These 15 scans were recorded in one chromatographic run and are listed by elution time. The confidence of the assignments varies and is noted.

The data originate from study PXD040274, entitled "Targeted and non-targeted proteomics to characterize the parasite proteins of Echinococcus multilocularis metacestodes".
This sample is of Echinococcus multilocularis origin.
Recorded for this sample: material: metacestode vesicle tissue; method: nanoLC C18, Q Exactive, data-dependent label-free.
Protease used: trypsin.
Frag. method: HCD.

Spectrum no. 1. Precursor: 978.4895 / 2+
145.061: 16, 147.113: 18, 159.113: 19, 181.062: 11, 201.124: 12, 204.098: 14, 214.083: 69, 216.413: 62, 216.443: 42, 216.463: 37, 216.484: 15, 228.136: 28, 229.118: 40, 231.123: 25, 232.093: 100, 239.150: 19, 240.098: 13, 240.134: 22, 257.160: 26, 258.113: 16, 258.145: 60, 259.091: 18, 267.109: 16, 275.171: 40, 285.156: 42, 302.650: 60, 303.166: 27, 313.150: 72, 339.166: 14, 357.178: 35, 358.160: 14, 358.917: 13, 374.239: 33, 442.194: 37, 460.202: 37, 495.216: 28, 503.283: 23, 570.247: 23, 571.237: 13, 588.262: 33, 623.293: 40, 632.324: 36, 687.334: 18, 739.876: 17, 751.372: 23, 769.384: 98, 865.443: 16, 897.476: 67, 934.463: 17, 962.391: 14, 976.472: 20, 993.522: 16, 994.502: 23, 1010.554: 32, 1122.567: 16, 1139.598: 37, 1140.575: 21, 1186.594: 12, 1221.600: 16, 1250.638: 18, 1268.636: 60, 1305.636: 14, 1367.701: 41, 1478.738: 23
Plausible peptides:
1) SGSVEQVEEIKHEEVQK via the M+1 peak | 0.99
Marked peaks: 232.093 -> b3, 769.384 -> y6, 313.150 -> b4-H2O, 214.083 -> b3-H2O, 897.476 -> y7, 1268.636 -> y10, 258.145 -> y2-NH3, 1367.701 -> y11, 229.118 -> int(VE), 275.171 -> y2, 1139.598 -> y9, 442.194 -> b5-H2O, 460.202 -> b5, 632.324 -> y5, 357.178 -> int(VEQ), 588.262 -> b6, 374.239 -> y3, 1010.554 -> y8, 495.216 -> int(HEEV), 228.136 -> int(QV), 257.160 -> y2-H2O, 1478.738 -> y12-NH3, 570.247 -> b6-H2O, 751.372 -> y6-H2O, 503.283 -> y4, 147.113 -> y1, 687.334 -> b7, 1250.638 -> y10-H2O, 259.091 -> int(EE), 934.463 -> y16 2+, 739.876 -> y12-NH3 2+, 267.109 -> int(HE), 145.061 -> b2, 1122.567 -> y9-NH3, 993.522 -> y8-NH3, 339.166 -> int(VEQ-H2O), 1305.636 -> b12-H2O, 204.098 -> a3, 358.160 -> int(VEE), 571.237 -> b6-NH3, 1186.594 -> b11, 201.124 -> int(VE-CO)

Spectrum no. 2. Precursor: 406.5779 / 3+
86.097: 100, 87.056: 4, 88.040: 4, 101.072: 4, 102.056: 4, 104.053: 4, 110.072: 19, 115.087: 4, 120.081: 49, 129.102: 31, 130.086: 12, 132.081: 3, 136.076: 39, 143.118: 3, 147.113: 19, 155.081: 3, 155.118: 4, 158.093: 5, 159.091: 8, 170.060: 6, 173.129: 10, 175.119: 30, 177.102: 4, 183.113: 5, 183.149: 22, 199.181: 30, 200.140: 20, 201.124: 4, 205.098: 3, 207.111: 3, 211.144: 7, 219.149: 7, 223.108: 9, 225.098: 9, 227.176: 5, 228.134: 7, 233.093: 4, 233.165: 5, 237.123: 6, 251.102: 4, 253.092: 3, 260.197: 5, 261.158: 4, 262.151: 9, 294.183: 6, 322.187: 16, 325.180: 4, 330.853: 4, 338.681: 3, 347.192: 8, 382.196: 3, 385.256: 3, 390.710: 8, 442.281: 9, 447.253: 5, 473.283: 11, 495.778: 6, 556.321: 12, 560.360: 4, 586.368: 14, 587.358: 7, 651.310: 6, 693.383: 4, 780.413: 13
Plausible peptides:
1) LLPLSHNGPIR via the M+1 peak | 0.99
Marked peaks: 86.097 -> L/I immonium, 175.119 -> y1, 199.181 -> a2, 110.072 -> H immonium, 780.413 -> y7, 556.321 -> y5, 442.281 -> y4, 390.710 -> y7 2+, 347.192 -> y6 2+, 495.778 -> y9 2+, 227.176 -> b2, 447.253 -> y8 2+, 158.093 -> y1-NH3, 87.056 -> N immonium, 693.383 -> y6, 330.853 -> y9 3+, 385.256 -> y3, 338.681 -> y6-NH3 2+, 382.196 -> y7-NH3 2+

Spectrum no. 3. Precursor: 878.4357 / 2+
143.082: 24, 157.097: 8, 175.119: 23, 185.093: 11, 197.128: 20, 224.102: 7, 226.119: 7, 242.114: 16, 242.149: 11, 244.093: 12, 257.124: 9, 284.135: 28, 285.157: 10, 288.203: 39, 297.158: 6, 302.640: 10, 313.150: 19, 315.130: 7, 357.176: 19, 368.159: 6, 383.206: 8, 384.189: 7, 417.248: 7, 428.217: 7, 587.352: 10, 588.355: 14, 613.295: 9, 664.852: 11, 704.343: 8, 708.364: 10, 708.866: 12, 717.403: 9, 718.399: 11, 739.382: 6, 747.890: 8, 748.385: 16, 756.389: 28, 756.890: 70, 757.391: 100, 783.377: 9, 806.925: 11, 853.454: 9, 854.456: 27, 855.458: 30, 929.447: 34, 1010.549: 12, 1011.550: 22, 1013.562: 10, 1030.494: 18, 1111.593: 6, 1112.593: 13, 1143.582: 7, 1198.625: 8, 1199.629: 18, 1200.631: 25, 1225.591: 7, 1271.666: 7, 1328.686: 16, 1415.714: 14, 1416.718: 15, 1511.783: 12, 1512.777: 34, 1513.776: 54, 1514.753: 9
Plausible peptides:
1) IDQAGQITPQASYVHQ | 0.90
Marked peaks: 929.447 -> y8, 284.135 -> y2, 357.176 -> b3, 1030.494 -> y9, 708.364 -> b7-H2O, 613.295 -> b6, 704.343 -> y6, 383.206 -> y3, 428.217 -> b4, 1143.582 -> y10

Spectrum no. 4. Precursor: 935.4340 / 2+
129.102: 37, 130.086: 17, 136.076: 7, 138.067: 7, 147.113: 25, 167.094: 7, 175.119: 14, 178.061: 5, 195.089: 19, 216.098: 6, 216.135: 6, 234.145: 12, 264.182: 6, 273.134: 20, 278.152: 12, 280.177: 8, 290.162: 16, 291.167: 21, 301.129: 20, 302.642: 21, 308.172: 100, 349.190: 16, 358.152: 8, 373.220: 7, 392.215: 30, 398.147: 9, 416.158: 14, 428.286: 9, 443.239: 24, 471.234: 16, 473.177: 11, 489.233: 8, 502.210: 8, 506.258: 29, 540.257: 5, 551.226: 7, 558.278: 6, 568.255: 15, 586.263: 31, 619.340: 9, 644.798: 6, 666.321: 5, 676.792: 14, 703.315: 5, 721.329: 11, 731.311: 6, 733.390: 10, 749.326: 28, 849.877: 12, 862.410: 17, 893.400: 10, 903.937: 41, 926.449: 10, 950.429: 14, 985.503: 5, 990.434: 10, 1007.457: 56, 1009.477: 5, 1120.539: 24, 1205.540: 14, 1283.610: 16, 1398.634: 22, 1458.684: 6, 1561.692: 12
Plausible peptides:
1) LGHYDYLGGC(cam)NLNTGSK via the M+1 peak | 0.99
Marked peaks: 308.172 -> b3, 1007.457 -> y10, 129.102 -> y1-H2O, 586.263 -> b5, 392.215 -> y4, 506.258 -> y5, 749.326 -> b6, 147.113 -> y1, 443.239 -> a4, 1120.539 -> y11, 1398.634 -> y13, 291.167 -> y3, 301.129 -> int(HY), 273.134 -> int(HY-CO), 195.089 -> int(GH), 130.086 -> y1-NH3, 862.410 -> b7, 471.234 -> b4, 290.162 -> b3-H2O, 1283.610 -> y12, 568.255 -> b5-H2O, 416.158 -> int(HYD), 950.429 -> y9, 1561.692 -> y14, 234.145 -> y2, 849.877 -> y15 2+, 721.329 -> a6, 473.177 -> int(GHYD), 733.390 -> y7, 990.434 -> y10-NH3, 619.340 -> y6, 280.177 -> a3, 358.152 -> int(GHY), 489.233 -> y5-NH3, 502.210 -> int(C(cam)NLN), 167.094 -> int(GH-CO), 136.076 -> Y immonium, 216.098 -> int(NT), 731.311 -> b6-H2O, 216.135 -> y2-H2O

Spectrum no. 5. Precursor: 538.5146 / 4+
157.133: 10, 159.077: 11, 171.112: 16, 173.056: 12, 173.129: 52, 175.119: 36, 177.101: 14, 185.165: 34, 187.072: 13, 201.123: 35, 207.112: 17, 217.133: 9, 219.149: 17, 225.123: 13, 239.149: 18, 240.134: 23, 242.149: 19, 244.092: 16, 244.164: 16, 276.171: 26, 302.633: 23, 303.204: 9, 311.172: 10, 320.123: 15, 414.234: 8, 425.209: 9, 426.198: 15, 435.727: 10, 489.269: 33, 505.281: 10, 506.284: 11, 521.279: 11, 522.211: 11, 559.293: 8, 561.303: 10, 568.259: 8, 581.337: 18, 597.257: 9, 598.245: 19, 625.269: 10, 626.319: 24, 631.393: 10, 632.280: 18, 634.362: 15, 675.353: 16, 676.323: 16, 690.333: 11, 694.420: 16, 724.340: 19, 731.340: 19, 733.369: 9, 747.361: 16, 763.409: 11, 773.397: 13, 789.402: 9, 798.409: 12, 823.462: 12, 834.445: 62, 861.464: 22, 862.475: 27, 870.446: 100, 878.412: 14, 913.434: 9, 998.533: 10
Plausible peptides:
1) QKADDGADGFFKPFHGEGVK via the M+1 peak | 0.90
Marked peaks: 870.446 -> y8, 489.269 -> y5, 626.319 -> y6, 240.134 -> b2-NH3, 598.245 -> b6-NH3, 724.340 -> y13-NH3 2+, 632.280 -> b12-NH3 2+, 239.149 -> b2-H2O, 675.353 -> y12 2+, 244.092 -> int(DGA), 426.198 -> b4-NH3, 320.123 -> int(DGF), 773.397 -> y7, 998.533 -> y9, 311.172 -> b3-NH3, 435.727 -> y8 2+, 625.269 -> int(PFHGEG), 597.257 -> b6-H2O, 303.204 -> y3, 425.209 -> b4-H2O, 414.234 -> y4-H2O

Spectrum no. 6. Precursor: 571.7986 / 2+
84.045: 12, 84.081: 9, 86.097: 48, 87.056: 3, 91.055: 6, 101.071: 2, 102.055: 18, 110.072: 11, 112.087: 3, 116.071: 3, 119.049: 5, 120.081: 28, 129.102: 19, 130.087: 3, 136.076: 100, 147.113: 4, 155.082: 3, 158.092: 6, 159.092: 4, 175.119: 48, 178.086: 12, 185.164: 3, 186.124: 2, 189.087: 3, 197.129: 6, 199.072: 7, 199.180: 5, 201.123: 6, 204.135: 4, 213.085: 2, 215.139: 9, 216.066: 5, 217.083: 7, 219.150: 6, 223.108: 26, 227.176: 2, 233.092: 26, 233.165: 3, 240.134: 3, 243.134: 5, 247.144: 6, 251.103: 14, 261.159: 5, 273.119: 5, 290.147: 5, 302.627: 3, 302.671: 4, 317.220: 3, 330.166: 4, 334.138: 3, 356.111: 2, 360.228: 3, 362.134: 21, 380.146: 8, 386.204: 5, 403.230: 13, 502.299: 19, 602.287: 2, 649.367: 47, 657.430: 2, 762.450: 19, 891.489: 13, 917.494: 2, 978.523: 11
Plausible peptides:
1) YSEIFVIDR via the M+1 peak | 0.99
Marked peaks: 136.076 -> Y immonium, 175.119 -> y1, 86.097 -> L/I immonium, 649.367 -> y5, 120.081 -> F immonium, 233.092 -> b2-H2O, 223.108 -> a2, 362.134 -> b3-H2O, 762.450 -> y6, 502.299 -> y4, 102.055 -> E immonium, 251.103 -> b2, 891.489 -> y7, 403.230 -> y3, 84.045 -> E-H2O immonium, 978.523 -> y8, 215.139 -> int(EI-CO), 380.146 -> b3, 199.072 -> int(SE-H2O), 217.083 -> int(SE), 158.092 -> y1-NH3, 219.150 -> int(FV-CO), 247.144 -> int(FV), 243.134 -> int(EI), 290.147 -> y2, 386.204 -> y3-NH3, 273.119 -> y2-NH3, 261.159 -> int(IF), 330.166 -> int(SEI), 360.228 -> int(IFV), 112.087 -> R-NH3 immonium, 189.087 -> int(SE-CO), 233.165 -> int(IF-CO)

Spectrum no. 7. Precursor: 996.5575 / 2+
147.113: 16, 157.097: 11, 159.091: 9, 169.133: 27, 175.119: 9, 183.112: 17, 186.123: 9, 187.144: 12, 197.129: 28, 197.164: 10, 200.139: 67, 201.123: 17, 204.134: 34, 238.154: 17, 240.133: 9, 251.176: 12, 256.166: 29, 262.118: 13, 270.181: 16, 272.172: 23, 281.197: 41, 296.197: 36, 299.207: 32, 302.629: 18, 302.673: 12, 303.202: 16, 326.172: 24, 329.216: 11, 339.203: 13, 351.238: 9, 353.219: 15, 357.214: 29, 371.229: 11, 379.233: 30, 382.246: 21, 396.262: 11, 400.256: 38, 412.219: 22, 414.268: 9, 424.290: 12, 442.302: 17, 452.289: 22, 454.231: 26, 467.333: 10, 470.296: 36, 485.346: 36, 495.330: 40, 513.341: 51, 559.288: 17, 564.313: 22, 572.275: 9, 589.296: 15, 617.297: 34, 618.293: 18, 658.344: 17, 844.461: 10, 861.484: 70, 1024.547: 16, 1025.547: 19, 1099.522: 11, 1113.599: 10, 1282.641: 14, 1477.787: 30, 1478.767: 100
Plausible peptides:
1) AKVTIPVEQYPSINFVGK via the M+2 peak | 0.75
2) AKVTIPVEQ(deam)YPSINFVGK via the M+1 peak | 0.25
Marked peaks under the best match: 861.484 -> y8, 200.139 -> b2, 513.341 -> b5, 281.197 -> b3-H2O, 495.330 -> b5-H2O, 400.256 -> b4, 485.346 -> a5, 204.134 -> y2, 617.297 -> int(PVEQY), 299.207 -> b3, 454.231 -> int(PVEQ), 326.172 -> int(PVE), 412.219 -> int(PSIN), 564.313 -> y5, 382.246 -> b4-H2O, 1025.547 -> y9 M+1, 183.112 -> b2-NH3, 442.302 -> int(KVTI), 559.288 -> int(PSINF), 303.202 -> y3, 147.113 -> y1, 1024.547 -> y9, 329.216 -> int(KVT), 844.461 -> b15 2+, 186.123 -> y2-H2O

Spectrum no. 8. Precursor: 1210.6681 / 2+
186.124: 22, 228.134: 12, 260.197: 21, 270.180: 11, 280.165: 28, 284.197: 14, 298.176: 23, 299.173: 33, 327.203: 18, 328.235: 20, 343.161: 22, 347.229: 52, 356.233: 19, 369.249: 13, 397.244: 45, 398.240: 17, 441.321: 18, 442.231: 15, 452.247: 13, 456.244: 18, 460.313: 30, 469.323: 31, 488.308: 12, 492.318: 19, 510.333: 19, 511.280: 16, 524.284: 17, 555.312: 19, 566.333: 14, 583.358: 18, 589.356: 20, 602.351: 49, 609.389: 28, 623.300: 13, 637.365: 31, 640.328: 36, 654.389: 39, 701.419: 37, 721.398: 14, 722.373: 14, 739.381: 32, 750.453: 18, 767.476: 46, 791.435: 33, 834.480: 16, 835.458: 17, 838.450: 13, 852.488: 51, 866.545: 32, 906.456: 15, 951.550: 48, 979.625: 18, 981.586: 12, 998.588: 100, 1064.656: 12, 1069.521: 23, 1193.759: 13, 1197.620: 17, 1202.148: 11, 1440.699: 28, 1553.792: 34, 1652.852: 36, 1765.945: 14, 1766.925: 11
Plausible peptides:
1) GKGLLNAIVINEKYDAMEISLK via the M+1 peak | 0.99
Marked peaks: 347.229 -> y3, 767.476 -> b8, 654.389 -> b7, 1652.852 -> y14, 1553.792 -> y13, 299.173 -> int(LNA), 791.435 -> y7, 866.545 -> b9, 637.365 -> b7-NH3, 460.313 -> y4, 1440.699 -> y12, 1069.521 -> y9, 186.124 -> b2, 260.197 -> y2, 589.356 -> y5, 328.235 -> a4, 356.233 -> b4, 979.625 -> b10, 327.203 -> int(VIN), 750.453 -> b8-NH3, 456.244 -> int(VINE), 583.358 -> b6, 398.240 -> int(GLLN), 1197.620 -> y10, 906.456 -> y8, 284.197 -> int(GLL), 1765.945 -> y15, 566.333 -> b6-NH3

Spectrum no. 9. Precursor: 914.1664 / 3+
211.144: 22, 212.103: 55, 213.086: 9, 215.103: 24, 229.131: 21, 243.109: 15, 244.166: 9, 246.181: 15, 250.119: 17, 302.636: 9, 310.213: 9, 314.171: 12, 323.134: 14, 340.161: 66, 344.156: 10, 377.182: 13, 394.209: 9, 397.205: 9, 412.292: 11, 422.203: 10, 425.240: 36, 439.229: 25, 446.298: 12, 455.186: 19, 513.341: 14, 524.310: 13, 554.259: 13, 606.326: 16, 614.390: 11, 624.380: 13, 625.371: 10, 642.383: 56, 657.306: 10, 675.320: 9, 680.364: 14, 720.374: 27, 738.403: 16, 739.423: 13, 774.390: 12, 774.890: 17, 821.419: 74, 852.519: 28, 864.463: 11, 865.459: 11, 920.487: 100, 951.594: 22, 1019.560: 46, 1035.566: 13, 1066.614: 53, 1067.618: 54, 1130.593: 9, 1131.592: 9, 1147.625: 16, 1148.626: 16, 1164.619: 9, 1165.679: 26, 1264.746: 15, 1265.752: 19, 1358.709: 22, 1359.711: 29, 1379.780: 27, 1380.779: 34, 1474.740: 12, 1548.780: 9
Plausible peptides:
1) KVALTEPLVDVVDPNQVVTNC(cam)SLVK via the M+3 peak | 0.90
2) KVALTEPLVDVVDPN(deam)QVVTNC(cam)SLVK via the M+2 peak | 0.10
Marked peaks under the best match: 920.487 -> y8, 821.419 -> y7, 340.161 -> int(PNQ), 642.383 -> b6, 212.103 -> int(PN), 1067.618 -> b10 M+1, 1066.614 -> b10, 1019.560 -> y9, 425.240 -> int(PLVD), 1380.779 -> b13 M+1, 1359.711 -> y12 M+1, 852.519 -> b8, 1379.780 -> b13, 720.374 -> y6, 1165.679 -> b11, 439.229 -> int(PNQV), 215.103 -> int(VD), 951.594 -> b9, 211.144 -> b2-NH3, 1358.709 -> y12, 455.186 -> int(DPNQ), 1265.752 -> b12 M+1, 1148.626 -> y10 M+1, 606.326 -> y5, 1147.625 -> y10, 1264.746 -> b12, 246.181 -> y2, 243.109 -> int(NQ), 513.341 -> b5, 524.310 -> int(PLVDV), 446.298 -> y4, 314.171 -> int(VDV), 412.292 -> b4, 614.390 -> a6, 213.086 -> int(DP), 1131.592 -> y10-NH3 M+1, 1130.593 -> y10-NH3, 310.213 -> int(PLV)

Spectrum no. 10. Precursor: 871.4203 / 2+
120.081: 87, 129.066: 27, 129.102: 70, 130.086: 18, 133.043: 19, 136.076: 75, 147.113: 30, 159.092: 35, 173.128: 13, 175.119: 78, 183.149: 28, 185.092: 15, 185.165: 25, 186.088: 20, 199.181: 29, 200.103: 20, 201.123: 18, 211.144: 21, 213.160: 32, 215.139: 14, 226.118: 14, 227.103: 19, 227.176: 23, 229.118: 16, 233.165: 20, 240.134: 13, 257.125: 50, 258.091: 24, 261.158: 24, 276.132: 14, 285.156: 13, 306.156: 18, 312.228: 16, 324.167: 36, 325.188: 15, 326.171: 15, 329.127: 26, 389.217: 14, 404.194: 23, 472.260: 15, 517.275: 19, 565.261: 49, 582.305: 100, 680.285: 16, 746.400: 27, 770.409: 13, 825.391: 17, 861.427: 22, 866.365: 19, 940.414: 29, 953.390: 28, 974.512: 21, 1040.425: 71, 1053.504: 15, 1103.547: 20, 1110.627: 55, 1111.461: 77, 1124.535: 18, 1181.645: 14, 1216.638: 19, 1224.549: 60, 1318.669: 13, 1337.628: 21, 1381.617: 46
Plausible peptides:
1) GAQFLLASSWDC(cam)MVR via the M+1 peak | 0.90
Marked peaks: 120.081 -> F immonium, 175.119 -> y1, 1111.461 -> y9, 1040.425 -> y8, 1224.549 -> y10, 257.125 -> b3, 565.261 -> y4, 159.092 -> W immonium, 953.390 -> y7, 129.066 -> b2, 404.194 -> b4, 1337.628 -> y11, 133.043 -> C(cam) immonium, 866.365 -> y6, 517.275 -> b5, 680.285 -> y5, 389.217 -> int(QFL), 770.409 -> b8-H2O

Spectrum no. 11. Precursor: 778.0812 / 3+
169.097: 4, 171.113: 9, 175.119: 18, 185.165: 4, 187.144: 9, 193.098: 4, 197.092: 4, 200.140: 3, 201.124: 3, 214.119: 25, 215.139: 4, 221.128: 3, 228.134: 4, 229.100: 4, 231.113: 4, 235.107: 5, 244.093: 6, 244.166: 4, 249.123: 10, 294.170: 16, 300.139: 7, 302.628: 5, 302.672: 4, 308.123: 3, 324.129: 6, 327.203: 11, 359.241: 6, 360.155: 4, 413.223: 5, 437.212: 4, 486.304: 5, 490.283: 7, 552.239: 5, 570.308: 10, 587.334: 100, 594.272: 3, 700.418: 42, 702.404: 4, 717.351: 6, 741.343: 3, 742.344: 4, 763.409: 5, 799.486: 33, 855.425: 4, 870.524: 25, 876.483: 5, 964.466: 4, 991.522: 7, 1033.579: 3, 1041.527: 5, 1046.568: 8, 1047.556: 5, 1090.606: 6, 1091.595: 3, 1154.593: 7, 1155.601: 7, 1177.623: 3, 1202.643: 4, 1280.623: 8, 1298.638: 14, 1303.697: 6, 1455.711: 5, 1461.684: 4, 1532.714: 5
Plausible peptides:
1) VNLIGEHIDYSGYAVLPMALR via the M+1 peak | 0.99
Marked peaks: 587.334 -> y5, 700.418 -> y6, 799.486 -> y7, 870.524 -> y8, 214.119 -> b2, 175.119 -> y1, 294.170 -> y5 2+, 1298.638 -> b12, 327.203 -> b3, 570.308 -> y5-NH3, 171.113 -> int(IG), 1280.623 -> b12-H2O, 1155.601 -> b10 M+1, 991.522 -> b9, 490.283 -> y4, 300.139 -> int(PMA), 1154.593 -> b10, 359.241 -> y3, 324.129 -> int(GEH), 1090.606 -> y10, 763.409 -> b7, 413.223 -> int(LPMA), 235.107 -> int(YA), 437.212 -> int(IGEH), 229.100 -> int(PM), 197.092 -> b2-NH3, 228.134 -> int(NL), 200.140 -> int(NL-CO), 308.123 -> int(YSG), 1033.579 -> y9

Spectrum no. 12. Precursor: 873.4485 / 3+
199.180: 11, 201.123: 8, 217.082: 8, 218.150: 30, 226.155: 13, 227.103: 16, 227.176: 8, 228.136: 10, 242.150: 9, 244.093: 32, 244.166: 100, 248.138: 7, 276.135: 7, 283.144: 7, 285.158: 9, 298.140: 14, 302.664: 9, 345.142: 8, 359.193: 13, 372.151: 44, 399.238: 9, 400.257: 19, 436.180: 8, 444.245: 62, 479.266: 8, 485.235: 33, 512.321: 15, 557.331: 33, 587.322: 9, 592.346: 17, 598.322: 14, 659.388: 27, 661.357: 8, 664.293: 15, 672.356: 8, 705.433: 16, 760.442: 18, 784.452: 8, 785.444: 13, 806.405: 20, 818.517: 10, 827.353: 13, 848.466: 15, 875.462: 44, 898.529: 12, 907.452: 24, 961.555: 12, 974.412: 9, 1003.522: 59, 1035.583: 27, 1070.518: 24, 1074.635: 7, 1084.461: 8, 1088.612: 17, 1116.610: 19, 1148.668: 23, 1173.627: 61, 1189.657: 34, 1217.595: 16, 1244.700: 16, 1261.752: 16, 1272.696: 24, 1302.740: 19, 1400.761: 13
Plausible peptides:
1) RLELFTDQLGVQFYTGNYLDPK via the M+1 peak | 0.99
Marked peaks: 244.166 -> y2, 1173.627 -> b10, 1003.522 -> b8, 875.462 -> b7, 659.388 -> b5, 1272.696 -> b11, 907.452 -> y8, 1070.518 -> y9, 806.405 -> y7, 1116.610 -> b9, 760.442 -> b6, 1088.612 -> a9, 1244.700 -> a11, 1217.595 -> y10, 512.321 -> b4, 1400.761 -> b12, 226.155 -> y2-H2O, 359.193 -> y3, 399.238 -> b3, 285.158 -> int(GVQ), 587.322 -> b10 2+, 436.180 -> int(YTGN), 345.142 -> int(TDQ)

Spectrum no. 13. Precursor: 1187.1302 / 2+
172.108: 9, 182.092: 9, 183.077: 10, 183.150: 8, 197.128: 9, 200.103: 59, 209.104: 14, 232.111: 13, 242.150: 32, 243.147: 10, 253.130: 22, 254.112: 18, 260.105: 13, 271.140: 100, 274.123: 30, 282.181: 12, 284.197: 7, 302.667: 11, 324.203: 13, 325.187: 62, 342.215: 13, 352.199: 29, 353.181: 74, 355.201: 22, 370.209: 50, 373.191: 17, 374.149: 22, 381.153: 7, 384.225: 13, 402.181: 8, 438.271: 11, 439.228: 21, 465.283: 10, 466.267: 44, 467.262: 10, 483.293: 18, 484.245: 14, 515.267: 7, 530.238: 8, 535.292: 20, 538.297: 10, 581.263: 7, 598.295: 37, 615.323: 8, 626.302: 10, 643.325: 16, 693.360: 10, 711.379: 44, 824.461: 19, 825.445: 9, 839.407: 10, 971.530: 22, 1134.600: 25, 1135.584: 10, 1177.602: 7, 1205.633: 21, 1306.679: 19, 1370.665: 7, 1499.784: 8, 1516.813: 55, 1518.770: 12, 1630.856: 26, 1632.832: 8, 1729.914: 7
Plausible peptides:
1) QAAVLC(cam)VNPLTAYFILNEHAK via the M+1 peak | 0.99
Marked peaks: 271.140 -> b3, 353.181 -> b4-NH3, 325.187 -> int(NPL), 200.103 -> b2, 1516.813 -> y13, 370.209 -> b4, 711.379 -> y6, 466.267 -> b5-NH3, 598.295 -> y5, 242.150 -> int(AAV), 274.123 -> int(LC(cam)), 352.199 -> b4-H2O, 1630.856 -> y14, 1134.600 -> y9, 253.130 -> b3-H2O, 971.530 -> y8, 374.149 -> int(C(cam)VN), 1205.633 -> y10, 824.461 -> y7, 1306.679 -> y11, 254.112 -> b3-NH3, 483.293 -> b5, 373.191 -> int(VLC(cam)), 643.325 -> b6, 209.104 -> int(HA), 260.105 -> int(C(cam)V), 342.215 -> a4, 232.111 -> int(C(cam)V-CO), 839.407 -> b8-NH3, 626.302 -> b6-NH3, 465.283 -> b5-H2O, 243.147 -> a3, 183.077 -> b2-NH3, 693.360 -> int(PLTAYF), 172.108 -> a2, 182.092 -> b2-H2O, 1499.784 -> y13-NH3, 1729.914 -> y15, 381.153 -> int(NEH), 581.263 -> y5-NH3, 284.197 -> int(AVL)

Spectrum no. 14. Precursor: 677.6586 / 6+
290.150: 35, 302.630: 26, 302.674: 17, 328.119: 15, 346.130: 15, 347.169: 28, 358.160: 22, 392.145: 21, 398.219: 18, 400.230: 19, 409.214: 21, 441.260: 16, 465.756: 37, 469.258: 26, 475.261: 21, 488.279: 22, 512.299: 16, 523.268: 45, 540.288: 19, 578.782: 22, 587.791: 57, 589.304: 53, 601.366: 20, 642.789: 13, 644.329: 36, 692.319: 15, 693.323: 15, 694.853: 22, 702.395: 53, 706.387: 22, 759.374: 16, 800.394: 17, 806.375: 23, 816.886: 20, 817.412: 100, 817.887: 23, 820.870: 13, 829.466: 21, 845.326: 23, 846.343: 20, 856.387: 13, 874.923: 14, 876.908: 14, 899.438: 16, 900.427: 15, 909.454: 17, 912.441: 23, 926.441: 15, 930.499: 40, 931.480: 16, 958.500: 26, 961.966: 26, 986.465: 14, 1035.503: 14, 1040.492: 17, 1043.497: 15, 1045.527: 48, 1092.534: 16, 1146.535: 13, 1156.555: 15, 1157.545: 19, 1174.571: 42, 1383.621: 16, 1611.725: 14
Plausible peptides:
1) DEFAAFLHPEEFEHMRDIVIDETLEDLDLNKDGR via the M+2 peak | 0.90
Marked peaks: 817.412 -> y7, 587.791 -> y10 2+, 702.395 -> y6, 589.304 -> y5, 1045.527 -> y9, 523.268 -> y9 2+, 1174.571 -> y10, 930.499 -> y8, 465.756 -> y8 2+, 644.329 -> y11 2+, 290.150 -> int(FAA), 347.169 -> y3, 469.258 -> int(AFLH), 694.853 -> y12 2+, 578.782 -> y10-H2O 2+, 358.160 -> int(IDE), 475.261 -> y4, 392.145 -> b3, 409.214 -> y7 2+, 816.886 -> y14 2+, 1157.545 -> b10, 398.219 -> int(FLH), 800.394 -> y7-NH3, 759.374 -> y13 2+, 1043.497 -> y26 3+, 1156.555 -> y10-H2O

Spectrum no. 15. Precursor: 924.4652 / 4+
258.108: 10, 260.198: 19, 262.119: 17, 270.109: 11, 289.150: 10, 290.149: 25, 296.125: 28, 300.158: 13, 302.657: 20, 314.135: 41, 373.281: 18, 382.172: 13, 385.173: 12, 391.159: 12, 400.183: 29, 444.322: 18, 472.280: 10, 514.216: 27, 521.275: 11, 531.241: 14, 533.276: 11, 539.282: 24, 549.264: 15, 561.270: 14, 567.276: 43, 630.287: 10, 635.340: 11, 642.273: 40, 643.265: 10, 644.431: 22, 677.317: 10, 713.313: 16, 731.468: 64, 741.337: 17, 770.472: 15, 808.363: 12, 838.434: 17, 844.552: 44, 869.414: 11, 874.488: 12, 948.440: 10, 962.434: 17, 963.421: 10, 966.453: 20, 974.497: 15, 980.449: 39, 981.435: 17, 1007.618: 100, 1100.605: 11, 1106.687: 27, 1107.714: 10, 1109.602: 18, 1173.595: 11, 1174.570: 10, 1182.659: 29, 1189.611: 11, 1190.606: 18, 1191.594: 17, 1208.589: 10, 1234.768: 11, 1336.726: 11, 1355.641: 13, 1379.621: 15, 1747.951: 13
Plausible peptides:
1) FGADGLSFGQPSSQPTDGPVPDTAEQVYISSLALLK via the M+2 peak | 0.90
Marked peaks: 1007.618 -> y9, 731.468 -> y7, 844.552 -> y8, 567.276 -> int(PTDGPV), 314.135 -> int(PTD), 642.273 -> int(PDTAEQ), 980.449 -> b10, 400.183 -> int(QPSS), 296.125 -> int(PTD-H2O), 514.216 -> int(PDTAE), 1106.687 -> y10, 644.431 -> y6, 260.198 -> y2, 373.281 -> y3, 444.322 -> y4, 962.434 -> b10-H2O, 1379.621 -> b14, 561.270 -> b6, 1747.951 -> y16, 385.173 -> int(PDTA), 391.159 -> b4, 874.488 -> y16 2+, 270.109 -> int(DGP), 533.276 -> a6, 963.421 -> b10-NH3, 630.287 -> b7-H2O